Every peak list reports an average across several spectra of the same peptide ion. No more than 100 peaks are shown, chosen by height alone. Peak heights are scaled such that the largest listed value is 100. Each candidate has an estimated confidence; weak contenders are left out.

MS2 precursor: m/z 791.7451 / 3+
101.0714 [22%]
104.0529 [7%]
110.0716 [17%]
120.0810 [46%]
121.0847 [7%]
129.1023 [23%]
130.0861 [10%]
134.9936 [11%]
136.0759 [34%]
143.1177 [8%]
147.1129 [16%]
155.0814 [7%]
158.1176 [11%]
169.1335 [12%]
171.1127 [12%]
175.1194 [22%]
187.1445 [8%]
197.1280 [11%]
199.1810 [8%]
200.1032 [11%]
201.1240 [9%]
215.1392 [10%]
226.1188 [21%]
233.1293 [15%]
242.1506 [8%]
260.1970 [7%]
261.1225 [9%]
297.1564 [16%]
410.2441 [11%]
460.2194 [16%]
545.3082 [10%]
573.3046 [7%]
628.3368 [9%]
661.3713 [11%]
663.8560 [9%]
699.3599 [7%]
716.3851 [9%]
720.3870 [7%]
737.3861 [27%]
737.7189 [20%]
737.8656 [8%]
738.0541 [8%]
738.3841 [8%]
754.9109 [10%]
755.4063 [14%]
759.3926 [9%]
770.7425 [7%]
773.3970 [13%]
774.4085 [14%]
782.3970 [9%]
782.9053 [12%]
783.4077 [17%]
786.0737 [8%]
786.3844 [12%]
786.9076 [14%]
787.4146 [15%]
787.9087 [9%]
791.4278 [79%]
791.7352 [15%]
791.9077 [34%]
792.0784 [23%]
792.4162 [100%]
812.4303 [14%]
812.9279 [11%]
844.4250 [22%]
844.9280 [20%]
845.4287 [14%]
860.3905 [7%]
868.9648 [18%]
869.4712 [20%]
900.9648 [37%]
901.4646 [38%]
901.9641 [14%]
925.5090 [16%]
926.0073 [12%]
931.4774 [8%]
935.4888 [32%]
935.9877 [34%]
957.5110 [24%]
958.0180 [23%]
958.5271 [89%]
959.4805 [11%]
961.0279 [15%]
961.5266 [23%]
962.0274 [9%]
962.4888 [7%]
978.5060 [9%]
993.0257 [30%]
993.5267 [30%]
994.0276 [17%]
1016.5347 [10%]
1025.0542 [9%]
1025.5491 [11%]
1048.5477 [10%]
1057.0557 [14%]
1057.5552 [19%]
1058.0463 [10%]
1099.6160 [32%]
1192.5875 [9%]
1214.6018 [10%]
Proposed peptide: YPQAIIDVM(ox)APAWC(cam)RPLLSR
Assignment confidence: secure, 99%
Not ruled out: none
Modified residues: oxidation on M9 and carbamidomethylation on C14
Calculated monoisotopic mass: 2372.2133 Da
Bond coverage: 10 of 19
Order not shown by the fragments: Y1-P2, P11-S19
Fragment assignments: 175.12 = y1 +R, 628.34 = y10 2+, 663.86 = y11 2+ +A, 737.39 = y12 2+ +M(ox), 786.91 = y13 2+ +V, 844.43 = y14 2+ +D, 900.96 = y15 2+ +I, 957.51 = y16 2+ +I, 993.03 = y17 2+ +A, 1057.06 = y18 2+ +Q, 261.12 = b2 +YP, 460.22 = b4 +QA, 573.30 = b5 +I, 754.91 = y13-CH4SO 2+, 812.43 = y14-CH4SO 2+, 868.96 = y15-CH4SO 2+, 925.51 = y16-CH4SO 2+, 961.03 = y17-CH4SO 2+, 1025.05 = y18-CH4SO 2+, 1048.55 = y18-NH3 2+, 783.41 = b7-H2O, 233.13 = a2, 545.31 = a5, 786.07 = p-NH3 3+, 791.74 = p 3+, 297.16 = int. PQA, 410.24 = int. PQAI, 101.07 = Q immonium, 104.05 = M immonium, 136.08 = Y immonium, 755.41 = y13-CH4SO 2+ iso1, 787.41 = y13 2+ iso1, 787.91 = y13 2+ iso2, 792.08 = p 3+ iso1, 812.93 = y14-CH4SO 2+ iso1, 844.93 = y14 2+ iso1, 845.43 = y14 2+ iso2, 869.47 = y15-CH4SO 2+ iso1, 901.46 = y15 2+ iso1, 901.96 = y15 2+ iso2, 926.01 = y16-CH4SO 2+ iso1, 958.02 = y16 2+ iso1, 961.53 = y17-CH4SO 2+ iso1, 962.03 = y17-CH4SO 2+ iso2, 993.53 = y17 2+ iso1, 994.03 = y17 2+ iso2, 1025.55 = y18-CH4SO 2+ iso1, 1057.56 = y18 2+ iso1, 1058.05 = y18 2+ iso2

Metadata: The sample material stems from Escherichia coli. Ions fragmented via HCD.